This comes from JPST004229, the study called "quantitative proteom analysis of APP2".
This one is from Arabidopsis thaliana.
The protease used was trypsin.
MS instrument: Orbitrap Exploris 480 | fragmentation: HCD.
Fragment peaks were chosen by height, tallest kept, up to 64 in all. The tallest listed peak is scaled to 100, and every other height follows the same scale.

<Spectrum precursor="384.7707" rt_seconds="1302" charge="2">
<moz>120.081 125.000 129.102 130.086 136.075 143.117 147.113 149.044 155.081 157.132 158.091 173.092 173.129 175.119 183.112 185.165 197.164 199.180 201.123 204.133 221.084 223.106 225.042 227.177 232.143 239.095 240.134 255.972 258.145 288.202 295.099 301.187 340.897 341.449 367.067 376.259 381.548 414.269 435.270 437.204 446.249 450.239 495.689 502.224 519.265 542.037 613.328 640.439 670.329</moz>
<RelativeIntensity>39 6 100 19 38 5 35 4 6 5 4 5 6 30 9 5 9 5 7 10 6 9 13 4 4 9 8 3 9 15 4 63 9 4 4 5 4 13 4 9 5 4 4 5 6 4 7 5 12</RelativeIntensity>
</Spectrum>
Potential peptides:
* KLIIPGK - 95%
Intensity explained: 42%
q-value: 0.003
Precursor neutral mass: 767.527 Da
Peak labels: 129.102 = y1-H2O; 130.086 = y1-NH3; 147.113 = y1; 204.133 = y2; 301.187 = y3; 376.259 = precursor-NH3^2+; 414.269 = y4; 640.439 = y6